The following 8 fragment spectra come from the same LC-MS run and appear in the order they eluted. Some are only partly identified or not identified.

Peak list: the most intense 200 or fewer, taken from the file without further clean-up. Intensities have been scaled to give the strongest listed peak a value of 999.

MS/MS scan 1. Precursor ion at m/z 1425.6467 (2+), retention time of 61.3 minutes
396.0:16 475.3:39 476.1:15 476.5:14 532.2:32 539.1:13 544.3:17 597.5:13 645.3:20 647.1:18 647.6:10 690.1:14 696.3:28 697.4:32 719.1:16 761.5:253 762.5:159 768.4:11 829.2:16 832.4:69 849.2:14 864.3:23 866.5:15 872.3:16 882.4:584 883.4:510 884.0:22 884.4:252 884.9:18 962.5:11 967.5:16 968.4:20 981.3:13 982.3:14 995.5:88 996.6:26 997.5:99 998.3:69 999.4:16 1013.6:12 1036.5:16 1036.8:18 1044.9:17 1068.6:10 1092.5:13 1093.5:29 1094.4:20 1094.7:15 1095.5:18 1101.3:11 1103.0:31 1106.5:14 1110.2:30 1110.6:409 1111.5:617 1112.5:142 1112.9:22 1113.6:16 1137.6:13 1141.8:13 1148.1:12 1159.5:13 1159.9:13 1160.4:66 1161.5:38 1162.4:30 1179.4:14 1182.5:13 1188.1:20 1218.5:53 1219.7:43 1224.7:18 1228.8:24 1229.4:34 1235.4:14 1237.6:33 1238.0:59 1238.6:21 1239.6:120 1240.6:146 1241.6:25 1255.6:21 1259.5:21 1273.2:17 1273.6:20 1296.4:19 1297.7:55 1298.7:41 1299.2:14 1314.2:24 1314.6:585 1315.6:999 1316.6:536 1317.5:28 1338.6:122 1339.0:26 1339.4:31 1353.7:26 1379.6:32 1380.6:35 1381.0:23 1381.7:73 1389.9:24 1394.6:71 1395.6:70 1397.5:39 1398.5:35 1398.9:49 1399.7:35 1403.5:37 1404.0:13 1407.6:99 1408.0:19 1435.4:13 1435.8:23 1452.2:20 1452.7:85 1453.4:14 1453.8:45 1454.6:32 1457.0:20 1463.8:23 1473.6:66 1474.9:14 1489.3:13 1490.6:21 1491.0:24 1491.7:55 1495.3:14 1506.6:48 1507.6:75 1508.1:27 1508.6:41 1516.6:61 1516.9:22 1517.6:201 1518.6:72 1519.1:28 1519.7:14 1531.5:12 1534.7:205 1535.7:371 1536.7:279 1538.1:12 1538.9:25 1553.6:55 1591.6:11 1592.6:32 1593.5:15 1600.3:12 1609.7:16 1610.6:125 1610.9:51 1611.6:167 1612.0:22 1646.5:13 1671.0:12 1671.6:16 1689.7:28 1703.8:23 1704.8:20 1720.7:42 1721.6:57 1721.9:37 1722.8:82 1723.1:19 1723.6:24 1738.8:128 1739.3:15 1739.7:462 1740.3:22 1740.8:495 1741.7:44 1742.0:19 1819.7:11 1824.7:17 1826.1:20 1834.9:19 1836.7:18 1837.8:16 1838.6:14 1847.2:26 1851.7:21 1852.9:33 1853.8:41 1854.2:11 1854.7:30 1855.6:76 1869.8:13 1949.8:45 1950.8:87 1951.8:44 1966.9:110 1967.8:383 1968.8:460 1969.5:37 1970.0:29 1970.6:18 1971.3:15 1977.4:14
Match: [TMTpro]-AVGNDAYDEGTHPGYDWGTYAER selected as M+2 (strong, 95%)
Ion assignments: y6 = 696.3 | y7 = 882.4 | y8 = 997.5 | y11 = 1314.6 | y15 = 1738.8 | b2 = 475.3 | b5 = 761.5 | b6 = 832.4 | b7 = 995.5 | b8 = 1110.6 | b9 = 1239.6 | b16 = 1966.9 | y13-NH3 = 1535.7 | y15-H2O = 1720.7 | b8-NH3 = 1093.5 | b11-H2O = 1379.6 | b11-NH3 = 1380.6 | b12-H2O = 1516.6 | b12-NH3 = 1517.6 | b16-NH3 = 1949.8 | b12 or y13-H2O = 1534.7 | b2 M+1 = 476.1 | b5 M+1 = 762.5 | b7 M+1 = 996.6 | y8 M+1 = 998.3 | b8-NH3 M+1 = 1094.4 | b12-NH3 M+1 = 1518.6 | y13-NH3 M+1 = 1536.7

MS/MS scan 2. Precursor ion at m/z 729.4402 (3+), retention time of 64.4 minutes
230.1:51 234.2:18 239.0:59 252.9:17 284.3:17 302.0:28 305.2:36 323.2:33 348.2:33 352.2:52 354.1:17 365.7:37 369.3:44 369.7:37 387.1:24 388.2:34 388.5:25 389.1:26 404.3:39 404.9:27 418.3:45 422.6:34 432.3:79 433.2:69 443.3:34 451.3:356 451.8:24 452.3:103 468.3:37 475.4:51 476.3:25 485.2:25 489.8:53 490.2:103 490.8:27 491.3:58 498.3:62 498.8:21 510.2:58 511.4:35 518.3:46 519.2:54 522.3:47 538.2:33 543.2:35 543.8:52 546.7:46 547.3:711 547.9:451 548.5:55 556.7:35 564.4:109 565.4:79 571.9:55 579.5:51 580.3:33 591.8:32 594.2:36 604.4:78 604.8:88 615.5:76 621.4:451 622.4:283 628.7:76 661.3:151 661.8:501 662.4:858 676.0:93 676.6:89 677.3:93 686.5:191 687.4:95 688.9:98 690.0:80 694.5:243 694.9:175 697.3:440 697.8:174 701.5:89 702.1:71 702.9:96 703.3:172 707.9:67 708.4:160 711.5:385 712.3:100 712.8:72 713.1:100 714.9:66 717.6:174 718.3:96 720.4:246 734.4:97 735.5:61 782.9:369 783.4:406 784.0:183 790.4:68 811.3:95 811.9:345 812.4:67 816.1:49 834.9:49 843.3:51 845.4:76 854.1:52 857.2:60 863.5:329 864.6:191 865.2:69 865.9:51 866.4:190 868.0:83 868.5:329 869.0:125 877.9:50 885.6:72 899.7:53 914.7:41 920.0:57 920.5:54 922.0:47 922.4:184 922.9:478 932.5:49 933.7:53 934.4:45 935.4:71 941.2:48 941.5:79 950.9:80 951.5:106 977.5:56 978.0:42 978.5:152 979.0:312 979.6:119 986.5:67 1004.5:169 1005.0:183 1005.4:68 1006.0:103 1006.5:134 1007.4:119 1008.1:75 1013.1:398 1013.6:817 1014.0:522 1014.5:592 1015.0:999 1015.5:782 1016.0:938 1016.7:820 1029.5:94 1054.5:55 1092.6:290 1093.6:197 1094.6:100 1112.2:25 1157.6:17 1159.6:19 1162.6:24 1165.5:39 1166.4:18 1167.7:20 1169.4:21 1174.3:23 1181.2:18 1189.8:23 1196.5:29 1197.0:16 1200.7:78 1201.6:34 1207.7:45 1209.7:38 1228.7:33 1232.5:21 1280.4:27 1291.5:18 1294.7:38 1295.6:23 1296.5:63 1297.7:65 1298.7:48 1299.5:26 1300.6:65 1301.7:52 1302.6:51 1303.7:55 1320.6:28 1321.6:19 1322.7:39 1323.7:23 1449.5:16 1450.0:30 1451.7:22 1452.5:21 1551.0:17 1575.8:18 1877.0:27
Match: [TMTpro]-K[TMTpro]QLDNDELGLK[TMTpro] selected as M+1 (very strong, 98%)
Ion assignments: y1 = 451.3 | y2 = 564.4 | y3 = 621.4 | y4 = 734.4 | y5 = 863.5 | y5²⁺ = 432.3 | y6 = 978.5 | y7 = 1092.6 | b6 = 1322.7 | b6²⁺ = 661.8 | b8²⁺ = 783.4 | b9²⁺ = 811.9 | b10²⁺ = 868.0 | y6²⁺ or b3²⁺ = 490.2 | y8²⁺ or b5²⁺ = 604.8 | y5 M+1 = 864.6 | b6 M+1 = 1323.7

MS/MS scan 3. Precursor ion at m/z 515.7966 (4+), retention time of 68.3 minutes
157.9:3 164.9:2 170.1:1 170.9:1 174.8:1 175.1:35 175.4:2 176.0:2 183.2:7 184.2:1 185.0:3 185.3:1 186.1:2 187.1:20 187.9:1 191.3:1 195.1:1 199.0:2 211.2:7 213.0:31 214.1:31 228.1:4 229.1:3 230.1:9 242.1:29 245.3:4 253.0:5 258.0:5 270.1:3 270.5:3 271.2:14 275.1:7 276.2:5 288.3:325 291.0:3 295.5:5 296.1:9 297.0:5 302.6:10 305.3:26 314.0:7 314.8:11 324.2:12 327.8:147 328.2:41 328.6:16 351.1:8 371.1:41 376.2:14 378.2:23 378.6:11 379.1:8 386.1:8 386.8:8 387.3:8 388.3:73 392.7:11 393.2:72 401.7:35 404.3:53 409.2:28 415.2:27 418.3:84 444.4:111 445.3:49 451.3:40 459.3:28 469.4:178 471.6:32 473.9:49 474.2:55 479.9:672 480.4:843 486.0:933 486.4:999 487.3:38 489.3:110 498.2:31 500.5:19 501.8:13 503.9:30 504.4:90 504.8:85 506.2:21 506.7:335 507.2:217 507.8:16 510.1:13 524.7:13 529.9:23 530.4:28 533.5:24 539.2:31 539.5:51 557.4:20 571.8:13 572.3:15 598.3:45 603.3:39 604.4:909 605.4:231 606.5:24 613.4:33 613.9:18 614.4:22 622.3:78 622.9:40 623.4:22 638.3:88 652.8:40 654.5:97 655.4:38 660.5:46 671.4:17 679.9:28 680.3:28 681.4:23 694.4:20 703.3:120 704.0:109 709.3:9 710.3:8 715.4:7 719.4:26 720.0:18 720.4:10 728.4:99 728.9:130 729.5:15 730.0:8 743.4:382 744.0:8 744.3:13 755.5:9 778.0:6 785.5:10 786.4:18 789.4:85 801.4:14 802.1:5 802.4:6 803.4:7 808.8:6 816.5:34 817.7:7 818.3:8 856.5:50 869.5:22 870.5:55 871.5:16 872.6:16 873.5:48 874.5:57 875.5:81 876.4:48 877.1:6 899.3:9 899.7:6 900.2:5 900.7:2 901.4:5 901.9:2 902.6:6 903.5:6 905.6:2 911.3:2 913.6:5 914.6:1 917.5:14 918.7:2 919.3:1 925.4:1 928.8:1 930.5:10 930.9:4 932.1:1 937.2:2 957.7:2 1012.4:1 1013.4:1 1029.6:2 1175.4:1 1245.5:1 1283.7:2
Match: [TMTpro]-LADPDTLHHTPIGVLR selected as M+1 (very strong, 99%)
Ion assignments: y1 = 175.1 | y2 = 288.3 | y4 = 444.4 | y6 = 654.5 | y6²⁺ = 327.8 | y7²⁺ = 378.2 | y11²⁺ = 622.3 | y12²⁺ = 679.9 | y13²⁺ = 728.4 | y13³⁺ = 486.4 | b1 = 418.3 | b2 = 489.3 | b3 = 604.4 | b5 = 816.5 | b9²⁺ = 652.8 | b10²⁺ = 703.3 | b10³⁺ = 469.4 | y8-NH3 = 875.5 | b3 M+1 = 605.4 | y6 M+1 = 655.4 | y8-NH3 M+1 = 876.4

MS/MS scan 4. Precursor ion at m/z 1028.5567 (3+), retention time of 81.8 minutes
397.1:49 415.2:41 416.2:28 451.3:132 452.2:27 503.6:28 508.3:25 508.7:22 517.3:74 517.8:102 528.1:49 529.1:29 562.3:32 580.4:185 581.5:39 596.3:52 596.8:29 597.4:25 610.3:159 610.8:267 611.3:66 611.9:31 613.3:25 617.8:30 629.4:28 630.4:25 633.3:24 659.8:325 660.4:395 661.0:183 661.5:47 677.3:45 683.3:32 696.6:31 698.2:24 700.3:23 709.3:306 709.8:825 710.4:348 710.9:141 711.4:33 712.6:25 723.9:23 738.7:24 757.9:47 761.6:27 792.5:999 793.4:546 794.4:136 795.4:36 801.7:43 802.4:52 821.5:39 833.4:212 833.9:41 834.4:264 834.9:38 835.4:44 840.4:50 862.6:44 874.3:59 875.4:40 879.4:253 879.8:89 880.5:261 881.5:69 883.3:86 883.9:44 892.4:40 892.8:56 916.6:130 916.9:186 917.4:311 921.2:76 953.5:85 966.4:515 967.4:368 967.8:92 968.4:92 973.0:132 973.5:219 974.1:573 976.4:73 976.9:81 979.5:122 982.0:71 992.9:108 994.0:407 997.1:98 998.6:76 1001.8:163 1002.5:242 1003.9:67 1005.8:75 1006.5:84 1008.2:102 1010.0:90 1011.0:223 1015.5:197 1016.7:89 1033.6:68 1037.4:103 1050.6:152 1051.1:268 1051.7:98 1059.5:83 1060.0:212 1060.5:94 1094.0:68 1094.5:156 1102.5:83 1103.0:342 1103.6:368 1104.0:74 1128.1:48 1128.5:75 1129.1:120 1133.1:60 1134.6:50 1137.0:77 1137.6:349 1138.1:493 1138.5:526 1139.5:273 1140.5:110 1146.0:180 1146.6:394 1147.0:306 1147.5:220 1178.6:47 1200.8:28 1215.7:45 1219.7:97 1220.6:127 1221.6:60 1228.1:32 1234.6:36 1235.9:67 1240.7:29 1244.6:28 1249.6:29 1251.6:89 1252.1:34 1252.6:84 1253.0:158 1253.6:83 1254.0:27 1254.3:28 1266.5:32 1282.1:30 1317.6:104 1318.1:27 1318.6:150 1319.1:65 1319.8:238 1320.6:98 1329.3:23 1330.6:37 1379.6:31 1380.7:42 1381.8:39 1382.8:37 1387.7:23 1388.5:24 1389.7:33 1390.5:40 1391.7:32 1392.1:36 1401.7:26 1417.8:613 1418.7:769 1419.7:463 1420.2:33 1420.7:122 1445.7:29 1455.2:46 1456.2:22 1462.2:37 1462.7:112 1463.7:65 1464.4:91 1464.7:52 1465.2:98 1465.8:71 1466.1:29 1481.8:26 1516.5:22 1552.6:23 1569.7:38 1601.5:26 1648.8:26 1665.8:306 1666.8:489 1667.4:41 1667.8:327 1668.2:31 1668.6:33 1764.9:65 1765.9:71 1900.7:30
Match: [TMTpro]-RSEGVSLWVVPSTEITASSPDEK[TMTpro] selected as M+1 (very strong, 99%)
Ion assignments: y1 = 451.3 | y2 = 580.4 | y4 = 792.5 | y5 = 879.4 | y6 = 966.4 | y7 = 1037.4 | y8 = 1138.5 | y9 = 1251.6 | y10 = 1380.7 | y11 = 1481.8 | y13 = 1665.8 | y14 = 1764.9 | y14²⁺ = 883.3 | b7 = 1033.6 | b7²⁺ = 517.8 | b8 = 1219.7 | b8²⁺ = 610.8 | b9 = 1318.6 | b9²⁺ = 659.8 | b10 = 1417.8 | b10²⁺ = 709.8 | b11²⁺ = 757.9 | b14²⁺ = 916.9 | b15²⁺ = 973.5 | b17²⁺ = 1059.5 | b18²⁺ = 1103.0 | b19²⁺ = 1146.6 | b21²⁺ = 1252.1 | y9-NH3 = 1234.6 | b5 or y13²⁺ = 833.4 | y1 M+1 = 452.2 | y2 M+1 = 581.5 | y4 M+1 = 793.4 | y6 M+1 = 967.4 | y8 M+1 = 1139.5 | y10 M+1 = 1381.8 | y14 M+1 = 1765.9

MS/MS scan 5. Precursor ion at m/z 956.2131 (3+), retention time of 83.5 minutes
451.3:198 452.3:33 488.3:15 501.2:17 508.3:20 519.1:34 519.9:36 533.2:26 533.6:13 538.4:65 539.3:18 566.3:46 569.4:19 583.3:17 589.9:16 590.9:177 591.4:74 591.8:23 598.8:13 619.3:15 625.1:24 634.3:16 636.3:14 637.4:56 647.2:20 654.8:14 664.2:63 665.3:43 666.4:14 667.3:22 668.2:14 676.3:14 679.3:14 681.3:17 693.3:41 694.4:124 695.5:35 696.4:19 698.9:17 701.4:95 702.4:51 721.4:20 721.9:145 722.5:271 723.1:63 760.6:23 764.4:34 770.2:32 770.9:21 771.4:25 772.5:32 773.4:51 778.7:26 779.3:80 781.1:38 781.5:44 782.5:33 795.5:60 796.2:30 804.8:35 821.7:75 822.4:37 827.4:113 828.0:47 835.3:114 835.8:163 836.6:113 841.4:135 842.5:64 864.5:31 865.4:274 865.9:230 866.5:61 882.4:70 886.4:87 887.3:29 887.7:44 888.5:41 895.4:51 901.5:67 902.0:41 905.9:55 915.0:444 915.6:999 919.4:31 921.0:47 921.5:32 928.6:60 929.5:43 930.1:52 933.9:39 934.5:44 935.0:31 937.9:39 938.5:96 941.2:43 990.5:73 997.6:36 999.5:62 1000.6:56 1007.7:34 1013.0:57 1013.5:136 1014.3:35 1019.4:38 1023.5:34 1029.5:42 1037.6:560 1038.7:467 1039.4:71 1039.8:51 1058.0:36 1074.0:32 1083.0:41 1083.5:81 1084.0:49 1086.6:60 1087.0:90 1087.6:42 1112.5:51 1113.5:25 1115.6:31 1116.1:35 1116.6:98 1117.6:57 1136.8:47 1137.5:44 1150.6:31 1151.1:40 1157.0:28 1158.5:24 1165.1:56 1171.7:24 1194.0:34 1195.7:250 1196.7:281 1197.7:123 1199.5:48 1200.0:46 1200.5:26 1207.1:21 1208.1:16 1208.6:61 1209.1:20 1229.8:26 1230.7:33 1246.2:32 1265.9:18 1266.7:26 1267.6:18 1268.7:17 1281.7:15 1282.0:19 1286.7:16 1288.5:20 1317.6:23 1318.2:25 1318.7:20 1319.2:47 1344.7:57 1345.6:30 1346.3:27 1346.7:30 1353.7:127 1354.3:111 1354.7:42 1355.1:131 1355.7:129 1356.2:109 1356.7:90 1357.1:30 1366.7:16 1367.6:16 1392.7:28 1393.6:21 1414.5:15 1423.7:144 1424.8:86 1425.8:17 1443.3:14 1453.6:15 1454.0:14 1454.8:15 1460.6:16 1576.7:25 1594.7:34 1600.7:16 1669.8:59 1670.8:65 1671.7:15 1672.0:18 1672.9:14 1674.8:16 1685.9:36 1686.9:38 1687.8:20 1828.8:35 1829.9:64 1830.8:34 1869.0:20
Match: [TMTpro]-AGTK[TMTpro]VDFDGTEVPVFGSVK[TMTpro] selected as M+1 (very strong, 99%)
Ion assignments: y1 = 451.3 | y3 = 637.4 | y4 = 694.4 | y5 = 841.4 | y7 = 1037.6 | y10 = 1366.7 | y11 = 1423.7 | y13 = 1685.9 | b6²⁺ = 590.9 | b8²⁺ = 721.9 | b11²⁺ = 865.4 | b12²⁺ = 915.0 | b14²⁺ = 1013.5 | b15²⁺ = 1087.0 | y1 M+1 = 452.3 | y4 M+1 = 695.5 | y5 M+1 = 842.5 | y7 M+1 = 1038.7 | y10 M+1 = 1367.6 | y13 M+1 = 1686.9

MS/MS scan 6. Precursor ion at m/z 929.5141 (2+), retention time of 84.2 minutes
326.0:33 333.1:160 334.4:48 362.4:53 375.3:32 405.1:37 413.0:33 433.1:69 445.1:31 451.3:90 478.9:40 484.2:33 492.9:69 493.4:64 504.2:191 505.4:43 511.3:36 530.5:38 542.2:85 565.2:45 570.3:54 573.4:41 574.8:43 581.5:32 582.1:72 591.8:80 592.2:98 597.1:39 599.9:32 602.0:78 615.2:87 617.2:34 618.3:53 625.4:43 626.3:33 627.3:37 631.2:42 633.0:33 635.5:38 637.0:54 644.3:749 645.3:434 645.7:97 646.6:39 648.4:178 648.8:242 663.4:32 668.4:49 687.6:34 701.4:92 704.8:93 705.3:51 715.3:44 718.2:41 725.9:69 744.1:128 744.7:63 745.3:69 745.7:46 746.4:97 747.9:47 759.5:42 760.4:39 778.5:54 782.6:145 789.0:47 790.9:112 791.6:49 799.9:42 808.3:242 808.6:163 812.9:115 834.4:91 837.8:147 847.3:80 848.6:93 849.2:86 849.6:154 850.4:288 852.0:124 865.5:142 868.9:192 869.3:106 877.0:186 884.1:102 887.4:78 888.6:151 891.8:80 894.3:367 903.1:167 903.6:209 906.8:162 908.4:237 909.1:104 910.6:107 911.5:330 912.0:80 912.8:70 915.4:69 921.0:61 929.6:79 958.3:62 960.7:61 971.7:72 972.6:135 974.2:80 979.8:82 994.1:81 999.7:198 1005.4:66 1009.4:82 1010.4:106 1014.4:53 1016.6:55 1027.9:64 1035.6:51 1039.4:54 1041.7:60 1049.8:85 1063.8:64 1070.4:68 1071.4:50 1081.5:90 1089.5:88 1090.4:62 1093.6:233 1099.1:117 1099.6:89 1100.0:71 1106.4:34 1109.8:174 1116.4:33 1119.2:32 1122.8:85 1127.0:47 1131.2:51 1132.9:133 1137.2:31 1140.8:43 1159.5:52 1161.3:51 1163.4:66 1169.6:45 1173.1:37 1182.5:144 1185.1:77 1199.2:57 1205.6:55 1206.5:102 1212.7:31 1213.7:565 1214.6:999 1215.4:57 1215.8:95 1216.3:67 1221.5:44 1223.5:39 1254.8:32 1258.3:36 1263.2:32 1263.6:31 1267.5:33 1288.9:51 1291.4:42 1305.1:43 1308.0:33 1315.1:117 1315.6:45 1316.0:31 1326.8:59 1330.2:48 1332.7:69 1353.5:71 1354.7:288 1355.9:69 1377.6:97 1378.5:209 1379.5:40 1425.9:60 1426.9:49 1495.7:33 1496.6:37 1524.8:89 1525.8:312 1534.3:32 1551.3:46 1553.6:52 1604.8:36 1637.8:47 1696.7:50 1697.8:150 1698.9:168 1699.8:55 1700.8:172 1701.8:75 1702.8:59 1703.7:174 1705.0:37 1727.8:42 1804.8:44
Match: [TMTpro]-GAAPVWIVDPVDGTR selected as M+1 (weak, 50%); other (weak, 50%)
Ion assignments: y3 = 333.1 | y6 = 644.3 | y14 = 1495.7 | b3 = 504.2 | b7 = 999.7 | b9 = 1213.7 | b12 = 1524.8 | a4 = 573.4 | b3 M+1 = 505.4 | y14 M+1 = 1496.6

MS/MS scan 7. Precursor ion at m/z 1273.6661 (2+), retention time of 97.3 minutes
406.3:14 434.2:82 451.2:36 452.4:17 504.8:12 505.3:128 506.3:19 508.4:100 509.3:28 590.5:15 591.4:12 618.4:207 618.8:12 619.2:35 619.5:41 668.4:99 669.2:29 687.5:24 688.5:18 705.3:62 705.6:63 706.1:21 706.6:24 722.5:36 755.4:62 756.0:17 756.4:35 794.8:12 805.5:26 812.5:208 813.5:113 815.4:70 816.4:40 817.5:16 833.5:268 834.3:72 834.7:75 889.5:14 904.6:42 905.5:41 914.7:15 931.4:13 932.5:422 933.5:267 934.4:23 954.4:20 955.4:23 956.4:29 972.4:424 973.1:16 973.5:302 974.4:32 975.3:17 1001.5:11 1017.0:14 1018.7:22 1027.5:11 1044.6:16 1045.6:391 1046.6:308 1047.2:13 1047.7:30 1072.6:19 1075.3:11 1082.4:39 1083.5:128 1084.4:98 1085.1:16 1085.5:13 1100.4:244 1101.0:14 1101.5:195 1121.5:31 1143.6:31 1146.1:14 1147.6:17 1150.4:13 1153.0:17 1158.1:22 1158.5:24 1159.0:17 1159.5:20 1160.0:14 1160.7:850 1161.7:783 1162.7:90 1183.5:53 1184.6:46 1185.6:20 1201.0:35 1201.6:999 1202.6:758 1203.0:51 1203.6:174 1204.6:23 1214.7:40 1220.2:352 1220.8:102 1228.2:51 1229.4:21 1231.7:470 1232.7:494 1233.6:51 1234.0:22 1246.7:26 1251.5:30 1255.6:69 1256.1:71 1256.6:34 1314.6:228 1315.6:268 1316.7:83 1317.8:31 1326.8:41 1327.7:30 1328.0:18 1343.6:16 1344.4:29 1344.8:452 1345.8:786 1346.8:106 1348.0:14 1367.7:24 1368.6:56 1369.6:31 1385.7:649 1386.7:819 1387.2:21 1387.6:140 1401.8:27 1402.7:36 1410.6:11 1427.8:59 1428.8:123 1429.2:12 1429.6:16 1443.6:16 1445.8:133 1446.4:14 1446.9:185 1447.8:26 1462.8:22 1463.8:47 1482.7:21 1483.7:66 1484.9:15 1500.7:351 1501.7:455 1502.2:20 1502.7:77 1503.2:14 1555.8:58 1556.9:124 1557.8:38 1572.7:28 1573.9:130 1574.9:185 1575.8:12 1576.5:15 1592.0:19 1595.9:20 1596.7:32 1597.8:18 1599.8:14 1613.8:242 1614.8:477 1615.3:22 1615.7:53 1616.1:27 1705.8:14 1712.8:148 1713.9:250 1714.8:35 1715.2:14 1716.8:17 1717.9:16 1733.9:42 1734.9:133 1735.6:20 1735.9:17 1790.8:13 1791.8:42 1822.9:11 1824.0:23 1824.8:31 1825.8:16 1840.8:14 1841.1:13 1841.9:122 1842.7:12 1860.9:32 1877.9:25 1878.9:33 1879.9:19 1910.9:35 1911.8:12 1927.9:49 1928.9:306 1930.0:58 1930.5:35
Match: [TMTpro]-EALSQVLDAITQC[Carbamidomethyl]GSC[Carbamidomethyl]GK[TMTpro] selected as M+1 (strong, 85%); [TMTpro]-EALSQVLDAITQ[Deamidated]C[Carbamidomethyl]GSC[Carbamidomethyl]GK[TMTpro] (very weak, 15%)
Ion assignments (best match): y1 = 451.2 | y2 = 508.4 | y3 = 668.4 | y4 = 755.4 | y5 = 812.5 | y6 = 972.4 | y7 = 1100.4 | y8 = 1201.6 | y9 = 1314.6 | y10 = 1385.7 | y11 = 1500.7 | y12 = 1613.8 | y13 = 1712.8 | y15 = 1927.9 | b1 = 434.2 | b2 = 505.3 | b3 = 618.4 | b4 = 705.6 | b5 = 833.5 | b6 = 932.5 | b7 = 1045.6 | b8 = 1160.7 | b9 = 1231.7 | b10 = 1344.8 | b11 = 1445.8 | b12 = 1573.9 | b13 = 1733.9 | y7-NH3 = 1083.5 | y10-H2O = 1367.7 | y11-H2O = 1482.7 | y11-NH3 = 1483.7 | y14-NH3 = 1824.0 | b4-H2O = 687.5 | b5-H2O = 815.4 | b8-NH3 = 1143.6 | b9-NH3 = 1214.7 | b10-H2O = 1326.8 | b11-H2O = 1427.8 | b11-NH3 = 1428.8 | b12-H2O = 1555.8 | b12-NH3 = 1556.9 | b15-NH3 = 1860.9 | a5 = 805.5 | a6 = 904.6 | b2 M+1 = 506.3 | y2 M+1 = 509.3 | y5 M+1 = 813.5 | b5 M+1 = 834.3 | b6 M+1 = 933.5 | b7 M+1 = 1046.6 | y7-NH3 M+1 = 1084.4 | b8 M+1 = 1161.7 | y8 M+1 = 1202.6 | b10-H2O M+1 = 1327.7 | b12-NH3 M+1 = 1557.8 | y14-NH3 M+1 = 1824.8

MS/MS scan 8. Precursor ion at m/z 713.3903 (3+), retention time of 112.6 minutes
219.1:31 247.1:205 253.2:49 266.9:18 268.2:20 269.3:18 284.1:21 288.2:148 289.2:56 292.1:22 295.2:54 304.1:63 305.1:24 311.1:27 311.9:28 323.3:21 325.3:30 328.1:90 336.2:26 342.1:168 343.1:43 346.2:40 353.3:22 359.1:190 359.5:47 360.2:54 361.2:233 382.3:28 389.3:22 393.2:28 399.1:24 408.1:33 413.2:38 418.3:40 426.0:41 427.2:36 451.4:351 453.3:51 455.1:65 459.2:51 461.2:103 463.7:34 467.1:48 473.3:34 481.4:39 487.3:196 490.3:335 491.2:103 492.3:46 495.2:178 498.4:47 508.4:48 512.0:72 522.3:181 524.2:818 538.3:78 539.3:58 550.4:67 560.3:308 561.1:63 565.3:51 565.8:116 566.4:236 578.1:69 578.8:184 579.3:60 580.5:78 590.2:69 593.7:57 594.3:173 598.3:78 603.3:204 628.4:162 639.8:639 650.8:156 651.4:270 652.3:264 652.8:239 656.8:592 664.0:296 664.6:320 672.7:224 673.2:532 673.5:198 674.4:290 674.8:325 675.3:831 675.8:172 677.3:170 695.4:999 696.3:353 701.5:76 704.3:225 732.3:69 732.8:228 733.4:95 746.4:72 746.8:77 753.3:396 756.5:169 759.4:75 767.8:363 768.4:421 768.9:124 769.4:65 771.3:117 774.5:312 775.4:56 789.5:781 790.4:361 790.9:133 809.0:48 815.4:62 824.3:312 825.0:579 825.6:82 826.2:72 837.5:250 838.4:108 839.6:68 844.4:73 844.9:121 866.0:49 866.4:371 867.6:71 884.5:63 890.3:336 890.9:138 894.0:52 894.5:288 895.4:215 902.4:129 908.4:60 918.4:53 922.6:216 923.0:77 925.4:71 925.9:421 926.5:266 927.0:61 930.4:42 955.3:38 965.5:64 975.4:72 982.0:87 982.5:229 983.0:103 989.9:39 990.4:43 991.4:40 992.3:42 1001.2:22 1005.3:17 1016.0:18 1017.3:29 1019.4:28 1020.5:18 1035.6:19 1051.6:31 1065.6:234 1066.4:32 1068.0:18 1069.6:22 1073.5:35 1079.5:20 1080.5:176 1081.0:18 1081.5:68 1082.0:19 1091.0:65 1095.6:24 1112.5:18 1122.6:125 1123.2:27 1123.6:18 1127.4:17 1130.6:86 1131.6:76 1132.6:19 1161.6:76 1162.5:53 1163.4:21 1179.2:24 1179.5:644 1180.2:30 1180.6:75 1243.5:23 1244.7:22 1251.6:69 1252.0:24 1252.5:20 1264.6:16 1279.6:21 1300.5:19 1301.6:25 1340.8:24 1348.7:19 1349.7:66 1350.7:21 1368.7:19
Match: [TMTpro]-LEEIPEDLGYALMALR selected as M+1 (strong, 90%)
Ion assignments: y2 = 288.2 | y3 = 359.1 | y4 = 490.3 | y5 = 603.3 | y7 = 837.5 | y8 = 894.5 | y10 = 1122.6 | y11 = 1251.6 | y12 = 1348.7 | y12²⁺ = 675.3 | b1 = 418.3 | b4 = 789.5 | b7 = 1130.6 | b9²⁺ = 650.8 | b10²⁺ = 732.8 | b11²⁺ = 767.8 | b12²⁺ = 824.3 | b13²⁺ = 890.3 | b14²⁺ = 925.9 | b15²⁺ = 982.5 | y3-NH3 = 342.1 | y4 M+1 = 491.2 | b4 M+1 = 790.4 | y7 M+1 = 838.4 | b7 M+1 = 1131.6

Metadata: Taxonomy: Streptomyces formicae. Recorded for this sample: material: whole-cell biomass; medium: SFM agar; time: 5 days growth. Protein digestion was performed with trypsin. Fragmentation was carried out by CID, with Orbitrap Eclipse as the instrument. Fragment masses are of low resolution, good to about 0.5 m/z.